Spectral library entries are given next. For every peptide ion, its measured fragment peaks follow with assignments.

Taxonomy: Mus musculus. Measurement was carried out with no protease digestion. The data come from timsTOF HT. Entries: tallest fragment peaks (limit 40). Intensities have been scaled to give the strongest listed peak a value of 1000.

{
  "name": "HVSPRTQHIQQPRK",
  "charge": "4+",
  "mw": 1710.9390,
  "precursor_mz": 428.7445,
  "x": [237.1367, 305.8370, 349.4504, 385.2376, 389.7201, 396.7204, 396.9731, 400.2314, 400.2679, 403.7197, 424.4871, 424.7415, 458.2504, 472.2488, 486.9357, 492.6120, 493.2862, 510.3123, 511.2626, 511.3010, 519.9608, 525.6345, 528.2883, 528.3271, 570.3019, 592.3338, 592.8226, 593.3231, 622.3303, 639.3593, 656.3818, 669.3661, 679.3613, 686.3901, 707.3532, 729.8958, 738.4171, 769.4708, 778.4301, 806.4312],
  "h": [126, 131, 101, 117, 160, 212, 208, 96, 562, 278, 301, 128, 562, 925, 98, 189, 124, 98, 79, 111, 103, 276, 271, 506, 141, 79, 93, 126, 209, 365, 1000, 107, 327, 121, 264, 78, 126, 169, 165, 535],
  "ann": ["b(2)", "", "", "y(6) 2+", "", "", "", "", "y(3)", "b(7) 2+", "p-NH3 4+", "p-NH3 4+ 13C", "", "b(8) 2+", "", "y(12) 3+", "", "", "", "y(4)-NH3", "", "y(13) 3+", "", "y(4)", "", "", "b(10) 2+", "b(10) 2+ 13C", "", "y(5)-NH3", "y(5)", "", "", "y(11)-NH3 2+", "", "y(12)-NH3 2+", "y(12) 2+", "y(6)", "a(7)", "b(7)"]
}
Match probability: 99%

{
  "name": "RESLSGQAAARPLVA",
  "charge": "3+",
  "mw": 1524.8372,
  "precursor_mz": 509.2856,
  "x": [361.1904, 413.7045, 415.2134, 438.2803, 458.7951, 480.1182, 481.3265, 486.2708, 487.0231, 501.2809, 555.3002, 555.3660, 555.7872, 556.2901, 564.3087, 564.8040, 564.8146, 573.3001, 574.3116, 580.3598, 587.3260, 602.3271, 604.3796, 608.3885, 626.3976, 630.3151, 630.3291, 646.8620, 647.3372, 647.3504, 655.3742, 669.3720, 697.4379, 704.9114, 718.9025, 719.4030, 758.3824, 768.4727, 771.4774, 896.5233],
  "h": [79, 78, 83, 82, 82, 95, 83, 484, 159, 79, 183, 282, 118, 133, 96, 114, 104, 321, 123, 104, 98, 114, 100, 169, 702, 435, 141, 111, 82, 93, 437, 916, 1000, 367, 108, 147, 570, 660, 90, 103],
  "ann": ["", "", "b(8) 2+", "internal ARPL", "", "", "", "b(4)", "", "", "b(11)-H2O 2+", "y(5)", "b(11)-NH3 2+", "b(11)-NH3 2+ 13C", "b(11) 2+", "", "b(11) 2+ 13C", "b(5)", "", "", "", "a(6)", "", "", "y(6)", "b(6)", "", "", "", "", "", "b(13) 2+", "y(7)", "", "b(14) 2+", "b(14) 2+ 13C", "b(7)", "y(8)", "", "y(9)"]
}
Match probability: 99%

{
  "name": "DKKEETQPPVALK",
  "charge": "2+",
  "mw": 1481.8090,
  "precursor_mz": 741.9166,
  "x": [244.1303, 257.1982, 372.2210, 465.2073, 471.0925, 483.2426, 484.2639, 487.1885, 501.2743, 527.3552, 578.7680, 584.8342, 620.3493, 624.4100, 631.3253, 669.8580, 684.3959, 684.9021, 696.2724, 710.8614, 724.3939, 733.4009, 733.4410, 733.9003, 733.9163, 743.5735, 744.0575, 747.2422, 752.0145, 795.8574, 830.3890, 836.0607, 859.4160, 859.4288, 921.1139, 984.5531, 1093.5925, 1111.6172, 1152.5859, 1407.4502],
  "h": [370, 324, 337, 356, 475, 505, 353, 343, 271, 324, 422, 356, 1000, 456, 205, 466, 667, 733, 350, 409, 578, 525, 485, 538, 304, 505, 178, 178, 234, 525, 188, 198, 878, 452, 307, 215, 178, 406, 248, 228],
  "ann": ["b(2)", "", "b(3)", "", "", "", "", "", "b(4)", "y(5)", "", "", "y(11) 2+", "y(6)", "", "", "y(12) 2+", "y(12) 2+ 13C", "", "", "", "p-NH3 2+", "", "p-NH3 2+ 13C", "", "", "", "", "", "", "", "", "b(7)", "", "", "", "y(10)-H2O", "y(10)", "b(10)", ""]
}
Match probability: 99%